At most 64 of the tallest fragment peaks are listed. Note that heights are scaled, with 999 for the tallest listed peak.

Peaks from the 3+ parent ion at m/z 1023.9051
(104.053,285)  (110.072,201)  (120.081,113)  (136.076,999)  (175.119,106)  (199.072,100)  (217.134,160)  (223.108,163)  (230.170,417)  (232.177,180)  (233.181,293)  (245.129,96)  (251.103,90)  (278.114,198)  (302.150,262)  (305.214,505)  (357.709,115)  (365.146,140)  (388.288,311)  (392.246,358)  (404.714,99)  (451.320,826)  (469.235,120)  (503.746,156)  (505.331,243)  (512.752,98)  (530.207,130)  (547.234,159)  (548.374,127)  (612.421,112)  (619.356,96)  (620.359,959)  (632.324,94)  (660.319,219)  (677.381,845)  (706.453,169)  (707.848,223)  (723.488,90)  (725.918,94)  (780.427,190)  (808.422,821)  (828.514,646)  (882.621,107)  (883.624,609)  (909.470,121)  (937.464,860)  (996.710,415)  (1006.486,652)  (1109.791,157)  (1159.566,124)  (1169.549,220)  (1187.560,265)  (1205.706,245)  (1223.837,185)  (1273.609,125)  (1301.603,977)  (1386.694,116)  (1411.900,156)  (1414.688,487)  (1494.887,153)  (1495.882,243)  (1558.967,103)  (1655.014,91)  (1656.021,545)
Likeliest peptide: [TMTpro]-SLDGMESYNLPFGMNIIK[TMTpro]K[TMTpro]
Match probability: 99%
Modifications: a TMTpro tag on the N-terminus, a TMTpro tag on K18 and a TMTpro tag on K19
Formula: C120[13C]21H228N26[15N]6O38S2
Explained intensity: 79%
Bonds covered: 16 of 18
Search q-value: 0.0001
Source protein: Solute carrier family 23 member 2 (Slc23a2, Q9EPR4)
Measured neutral mass: 3068.693 Da
Annotated peaks: {"imm(Y)": 136.076, "b9": 1301.603, "b3": 620.359, "b6": 937.464, "b4": 677.381, "y1": 451.320, "b5": 808.422, "b7-H2O": 1006.486, "y9 2+": 828.514, "y2": 883.624, "y9": 1656.021, "tag ion": 305.214, "b10": 1414.688, "y3": 996.710, "b1": 392.246, "imm(M)": 104.053, "b8": 1187.560, "internal PFG": 302.150, "b2": 505.331, "b8-H2O": 1169.549, "internal PFGMNI": 660.319, "internal YN": 278.114, "a5": 780.427, "y5": 1223.837, "y7 2+": 706.453, "internal SY-CO": 223.108, "internal PF-CO": 217.134, "internal PFGMN": 547.234, "y4": 1109.791, "y7": 1411.900, "internal SYN": 365.146, "a9": 1273.609, "a8": 1159.566, "a6": 909.470, "a10": 1386.694, "imm(F)": 120.081, "y5 2+": 612.421, "y8": 1558.967, "internal PF": 245.129, "internal SY": 251.103}

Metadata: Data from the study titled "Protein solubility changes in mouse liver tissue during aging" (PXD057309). The material is from Mus musculus. Sample conditions: run type: fraction series; material: liver; fraction: 15. The protease used was trypsin. Fragment spectra were generated by HCD and measured on Orbitrap Exploris 480.